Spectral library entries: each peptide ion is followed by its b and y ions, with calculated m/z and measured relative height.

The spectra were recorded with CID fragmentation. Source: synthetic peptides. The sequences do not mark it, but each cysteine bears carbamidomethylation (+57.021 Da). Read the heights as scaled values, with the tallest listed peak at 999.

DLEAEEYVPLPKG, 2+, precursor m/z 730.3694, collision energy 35
229.118	20	b2+
301.187	280	y3+
358.161	30	b3+
414.271	30	y4+
429.198	30	b4+
511.324	999	y5+
558.241	60	b5+
610.392	190	y6+
616.314	50	y11++
672.856	10	y12++
687.283	80	b6+
692.853	20	b12++
773.456	110	y7+
850.346	190	b7+
902.498	120	y8+
949.415	829	b8+
1031.541	90	y9+
1046.468	20	b9+
1102.578	80	y10+
1159.552	280	b10+
1231.620	30	y11+
1256.604	10	b11+

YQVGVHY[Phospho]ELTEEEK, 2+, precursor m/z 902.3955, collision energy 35
276.155	50	y2+
292.129	140	b2+
391.198	100	b3+
405.198	300	y3+
448.219	50	b4+
464.192	10	b7++
528.713	40	b8++
534.241	110	y4+
547.287	100	b5+
585.255	90	b9++
629.255	170	y9++
635.288	190	y5+
635.779	30	b10++
678.790	50	y10++
684.346	180	b6+
700.300	70	b11++
707.300	420	y11++
748.372	140	y6+
756.835	999	y12++
764.821	80	b12++
820.864	50	y13++
829.343	140	b13++
877.415	230	y7+
927.376	70	b7+
1056.419	180	b8+
1120.445	380	y8+
1169.503	260	b9+
1257.504	649	y9+
1270.550	170	b10+
1356.572	70	y10+
1399.593	150	b11+
1413.593	460	y11+
1512.662	260	y12+
1528.636	300	b12+
1640.720	30	y13+
1657.678	120	b13+

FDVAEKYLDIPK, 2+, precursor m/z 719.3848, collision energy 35
244.166	270	y2+
263.103	70	b2+
345.676	20	b6++
357.250	320	y3+
362.171	60	b3+
427.208	20	b7++
433.208	50	b4+
438.763	30	y7++
472.277	80	y4+
483.750	30	b8++
503.284	30	y8++
538.803	70	y9++
541.264	50	b9++
562.251	130	b5+
585.361	170	y5+
588.337	999	y10++
597.806	50	b10++
645.851	180	y11++
690.346	90	b6+
748.424	200	y6+
853.409	100	b7+
876.519	240	y7+
966.493	110	b8+
1005.562	260	y8+
1076.599	180	y9+
1081.520	559	b9+
1175.667	30	y10+
1194.604	490	b10+
1290.694	20	y11+
1291.657	70	b11+

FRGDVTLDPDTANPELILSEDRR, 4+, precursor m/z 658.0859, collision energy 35
395.216	30	b7++
444.749	10	y7++
452.730	220	b8++
476.225	10	b4+
575.290	30	y4+
575.964	999	y15+++
609.293	30	b11++
614.338	260	y10++
671.360	20	y11++
676.341	60	b6+
706.878	40	y12++
757.402	40	y13++
789.425	70	b7+
814.916	50	y14++
863.442	589	y15++
904.452	220	b8+
920.955	150	y16++

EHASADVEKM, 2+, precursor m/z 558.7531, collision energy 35
267.109	259	b2+
278.153	222	y2+
338.146	148	b3+
407.196	222	y3+
425.178	37	b4+
484.228	222	b9++
494.232	222	y9++
496.215	37	b5+
506.264	333	y4+
611.242	148	b6+
621.291	185	y5+
692.328	444	y6+
710.310	148	b7+
779.360	592	y7+
839.353	481	b8+
850.398	999	y8+
967.448	74	b9+

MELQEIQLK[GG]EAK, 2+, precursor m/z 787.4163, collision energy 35
261.090	180	b2+
347.193	170	y3+
374.174	170	b3+
415.740	10	y6++
472.282	30	y7++
502.233	140	b4+
589.330	519	y4+
600.833	80	y9++
614.324	90	b9++
631.276	240	b5+
657.375	859	y10++
678.845	20	b10++
702.414	519	y5+
714.364	30	b11++
721.896	200	y11++
744.360	280	b6+
830.473	999	y6+
872.418	140	b7+
943.557	739	y7+
985.502	210	b8+
1072.600	719	y8+
1200.658	330	y9+
1227.640	230	b9+
1313.742	100	y10+
1356.683	120	b10+
1427.720	160	b11+

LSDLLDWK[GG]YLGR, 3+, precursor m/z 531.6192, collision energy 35
173.116	50	y3++
175.119	20	y1+
201.123	140	b2+
232.140	170	y2+
254.648	10	y4++
316.150	110	b3+
345.224	220	y3+
375.716	220	y5++
429.234	180	b4+
468.756	470	y6++
508.288	659	y4+
542.318	70	b5+
543.285	90	b8++
582.812	280	y8++
624.817	50	b9++
639.354	190	y9++
657.345	170	b6+
681.359	30	b10++
696.867	999	y10++
740.383	669	y11++
750.426	80	y5+
843.425	70	b7+
936.505	30	y6+
1051.532	30	y7+
1085.563	10	b8+
1248.626	20	b9+

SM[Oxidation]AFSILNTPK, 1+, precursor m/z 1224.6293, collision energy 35
345.213	30	y3+
453.180	197	b4+
459.256	348	y4+
540.212	61	b5+
572.340	954	y5+
653.296	242	b6+
685.424	515	y6+
766.380	242	b7+
772.456	454	y7+
880.423	182	b8+
919.525	394	y8+
981.471	999	b9+
990.562	409	y9+
1078.524	61	b10+

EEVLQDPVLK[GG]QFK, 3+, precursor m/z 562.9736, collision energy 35
259.092	20	b2+
294.181	20	y2+
332.692	80	y4++
358.161	10	b3+
389.235	180	y5++
422.240	30	y3+
438.769	20	y6++
471.245	60	b4+
487.295	460	y7++
544.809	999	y8++
608.838	999	y9++
633.340	50	b10++
664.378	40	y4+
665.380	869	y10++
697.370	20	b11++
714.330	30	b6+
714.914	380	y11++
777.462	30	y5+
910.452	20	b8+
973.583	20	y7+

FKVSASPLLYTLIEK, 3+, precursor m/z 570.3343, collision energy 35
276.155	90	y2+
359.200	130	b7++
375.239	30	b3+
383.721	160	y6++
389.239	140	y3+
415.742	140	b8++
440.263	180	y7++
472.284	430	b9++
502.324	140	y4+
533.308	70	b5+
545.331	240	y9++
553.816	80	b10++
588.847	30	y10++
603.371	360	y5+
604.340	200	b11++
620.340	160	b6+
660.882	40	b12++
717.393	130	b7+
766.435	999	y6+
781.945	140	b14++
830.477	300	b8+
879.519	270	y7+
943.561	100	b9+
992.603	20	y8+

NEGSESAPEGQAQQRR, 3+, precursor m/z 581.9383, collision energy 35
244.093	90	b2+
301.114	20	b3+
388.146	20	b4+
422.231	10	y7++
517.189	40	b5+
535.279	120	y9++
570.797	220	y10++
614.313	260	y11++
658.374	20	y5+
675.258	10	b7+
678.834	140	y12++
722.350	110	y13++
750.861	999	y14++
815.382	10	y15++